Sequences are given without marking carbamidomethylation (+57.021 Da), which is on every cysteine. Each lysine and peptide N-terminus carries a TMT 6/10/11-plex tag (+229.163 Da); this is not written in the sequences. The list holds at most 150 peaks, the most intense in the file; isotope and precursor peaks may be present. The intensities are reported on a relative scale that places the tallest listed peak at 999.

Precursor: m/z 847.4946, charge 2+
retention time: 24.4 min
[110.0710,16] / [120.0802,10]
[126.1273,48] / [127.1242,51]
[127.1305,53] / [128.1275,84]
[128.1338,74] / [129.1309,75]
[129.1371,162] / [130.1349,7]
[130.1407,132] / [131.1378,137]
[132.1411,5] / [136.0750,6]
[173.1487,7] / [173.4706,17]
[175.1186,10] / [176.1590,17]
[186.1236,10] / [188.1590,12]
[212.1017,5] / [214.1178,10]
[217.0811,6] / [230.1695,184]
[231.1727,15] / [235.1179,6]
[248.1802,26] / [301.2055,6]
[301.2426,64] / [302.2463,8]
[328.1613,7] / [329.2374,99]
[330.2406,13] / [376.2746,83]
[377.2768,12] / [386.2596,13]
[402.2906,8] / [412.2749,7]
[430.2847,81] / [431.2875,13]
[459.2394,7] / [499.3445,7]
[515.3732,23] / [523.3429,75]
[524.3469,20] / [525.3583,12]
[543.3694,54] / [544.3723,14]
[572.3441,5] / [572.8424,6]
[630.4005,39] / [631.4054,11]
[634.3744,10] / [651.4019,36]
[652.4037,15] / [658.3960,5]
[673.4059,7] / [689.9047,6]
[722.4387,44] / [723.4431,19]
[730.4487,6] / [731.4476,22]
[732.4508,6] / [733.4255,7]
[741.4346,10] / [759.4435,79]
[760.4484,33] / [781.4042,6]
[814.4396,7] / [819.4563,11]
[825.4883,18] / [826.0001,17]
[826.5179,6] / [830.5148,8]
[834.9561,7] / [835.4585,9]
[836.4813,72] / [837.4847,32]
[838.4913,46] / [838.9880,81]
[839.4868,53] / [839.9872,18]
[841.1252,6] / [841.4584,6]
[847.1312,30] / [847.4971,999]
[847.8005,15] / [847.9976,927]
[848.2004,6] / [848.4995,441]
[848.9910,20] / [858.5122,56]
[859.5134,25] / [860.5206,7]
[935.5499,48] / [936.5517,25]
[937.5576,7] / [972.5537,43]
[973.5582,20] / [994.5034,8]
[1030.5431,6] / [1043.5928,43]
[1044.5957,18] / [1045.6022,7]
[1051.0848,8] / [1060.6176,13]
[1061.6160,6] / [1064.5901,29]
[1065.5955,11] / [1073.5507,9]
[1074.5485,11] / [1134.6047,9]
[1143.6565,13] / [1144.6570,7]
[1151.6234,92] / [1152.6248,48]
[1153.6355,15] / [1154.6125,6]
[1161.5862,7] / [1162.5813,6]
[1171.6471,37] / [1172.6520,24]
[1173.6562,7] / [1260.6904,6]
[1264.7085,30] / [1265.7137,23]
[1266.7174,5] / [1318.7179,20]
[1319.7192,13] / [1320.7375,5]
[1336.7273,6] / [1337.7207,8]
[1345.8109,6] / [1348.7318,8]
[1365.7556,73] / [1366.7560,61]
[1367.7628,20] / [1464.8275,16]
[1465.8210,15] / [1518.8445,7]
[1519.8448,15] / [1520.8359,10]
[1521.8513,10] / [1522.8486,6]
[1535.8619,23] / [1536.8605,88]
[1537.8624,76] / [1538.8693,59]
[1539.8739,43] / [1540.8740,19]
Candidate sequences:
1) VTISEVNAQFK: 99%
PTMs: only the fixed ones
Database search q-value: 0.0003
Protein: Arsenite translocating ATPase-like protein (CTHT_0061710, G0SFE0)
Taxon: Chaetomium thermophilum
Residues whose order the peaks leave open: none
Interpreted peaks: p²⁺ = 847.4971 | p²⁺+i = 847.9976 | p²⁺+2i = 848.4995 | whole tag = 230.1695 | reporter = 129.1371 | reporter = 131.1378 | reporter = 130.1407 | b1 = 329.2374 | y8 = 1151.6234 | reporter = 128.1275 | y1 = 376.2746 | p-NH3²⁺ = 838.9880 | b2 = 430.2847 | b5 = 759.4435 | reporter = 129.1309 | y2 = 523.3429 | reporter = 128.1338 | y10 = 1365.7556 | y5 = 836.4813 | a1 = 301.2426 | y10+i = 1366.7560 | b6 = 858.5122 | b3 = 543.3694 | reporter = 127.1305 | p-NH3²⁺+i = 839.4868 | reporter = 127.1242 | y6 = 935.5499 | reporter = 126.1273 | y8+i = 1152.6248 | p-H2O²⁺ = 838.4913 | y4 = 722.4387 | b7 = 972.5537 | b8 = 1043.5928 | b4 = 630.4005 | b9 = 1171.6471 | y3 = 651.4019 | b5+i = 760.4484 | y5+i = 837.4847 | y9 = 1264.7085 | y7 = 1064.5901 | b6+i = 859.5134 | y6+i = 936.5517 | b9+i = 1172.6520 | y9+i = 1265.7137 | a3 = 515.3732 | a5 = 731.4476 | y2+i = 524.3469 | b7+i = 973.5582 | y10+2i = 1367.7628 | b10 = 1318.7179 | y4+i = 723.4431 | b8+i = 1044.5957 | p-NH3²⁺+2i = 839.9872 | whole tag+i = 231.1727 | y8+2i = 1153.6355 | y3+i = 652.4037 | b3+i = 544.3723 | b2+i = 431.2875 | b1+i = 330.2406 | b10+i = 1319.7192 | a9 = 1143.6565 | y1+i = 377.2768 | b3-H2O = 525.3583 | y7+i = 1065.5955 | b4+i = 631.4054 | y5-NH3 = 819.4563 | int VN-CO = 186.1236 | y3-NH3 = 634.3744 | int VN = 214.1178 | b5-H2O = 741.4346 | F immonium = 120.0802 | y8-NH3 = 1134.6047 | a1+i = 302.2463 | a6 = 830.5148 | y10-NH3 = 1348.7318 | a2 = 402.2906 | reporter = 130.1349 | y6+2i = 937.5576 | a9+i = 1144.6570 | b2-H2O = 412.2749 | b9+2i = 1173.6562 | b6+2i = 860.5206 | b8+2i = 1045.6022 | a5+i = 732.4508 | int SE = 217.0811 | b9-NH3 = 1154.6125 | reporter+i = 132.1411 | y9+2i = 1266.7174

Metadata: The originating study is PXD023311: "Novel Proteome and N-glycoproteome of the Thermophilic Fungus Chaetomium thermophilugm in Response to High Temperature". Sample organism: Thermochaetoides thermophila. Experimental condition: strain: CGMCC 3.17990; material: mycelium; medium: CCM medium; time: 3 days growth; temperature: 30, 50 and 55 °C mixed in one TMT set; fraction: 12. Protein cleavage by trypsin. Recorded with HCD fragmentation (instrument: Q Exactive Plus).